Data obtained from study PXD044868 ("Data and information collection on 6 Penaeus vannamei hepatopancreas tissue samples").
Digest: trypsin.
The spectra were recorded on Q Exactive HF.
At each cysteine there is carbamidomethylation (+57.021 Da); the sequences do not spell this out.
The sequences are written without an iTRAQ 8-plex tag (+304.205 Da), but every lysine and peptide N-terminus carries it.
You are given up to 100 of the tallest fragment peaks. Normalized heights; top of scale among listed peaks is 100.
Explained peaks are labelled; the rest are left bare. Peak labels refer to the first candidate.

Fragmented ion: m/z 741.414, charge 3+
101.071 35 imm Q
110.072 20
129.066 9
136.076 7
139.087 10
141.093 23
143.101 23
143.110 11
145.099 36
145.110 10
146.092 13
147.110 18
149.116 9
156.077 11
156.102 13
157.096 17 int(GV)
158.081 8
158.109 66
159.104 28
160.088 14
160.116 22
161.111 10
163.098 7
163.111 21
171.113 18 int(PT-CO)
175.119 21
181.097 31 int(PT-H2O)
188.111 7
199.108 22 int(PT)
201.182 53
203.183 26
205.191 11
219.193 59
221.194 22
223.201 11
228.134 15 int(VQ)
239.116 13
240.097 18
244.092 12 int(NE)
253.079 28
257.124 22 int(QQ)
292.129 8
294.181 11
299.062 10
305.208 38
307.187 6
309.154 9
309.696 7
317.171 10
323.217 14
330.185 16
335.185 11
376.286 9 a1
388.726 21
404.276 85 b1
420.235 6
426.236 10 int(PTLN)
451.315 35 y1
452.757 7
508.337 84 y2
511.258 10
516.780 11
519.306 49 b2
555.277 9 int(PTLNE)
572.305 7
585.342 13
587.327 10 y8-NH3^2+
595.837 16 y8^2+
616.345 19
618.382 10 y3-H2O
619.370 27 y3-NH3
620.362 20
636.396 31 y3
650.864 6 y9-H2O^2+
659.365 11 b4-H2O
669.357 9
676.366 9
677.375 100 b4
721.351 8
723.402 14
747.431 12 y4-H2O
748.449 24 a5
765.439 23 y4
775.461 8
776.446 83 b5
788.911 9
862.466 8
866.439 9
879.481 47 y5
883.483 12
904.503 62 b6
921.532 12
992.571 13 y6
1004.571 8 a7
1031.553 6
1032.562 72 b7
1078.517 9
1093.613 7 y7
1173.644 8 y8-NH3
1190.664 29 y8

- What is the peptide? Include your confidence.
  VDTGVQQPTLNEQGK
Reliability: almost certain, 99%

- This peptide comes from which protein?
  Putative poly(U)-specific endoribonuclease-like (C7M84_015390, A0A3R7LWS7), residues 75 to 89.

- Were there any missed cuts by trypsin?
  The peptide contains none.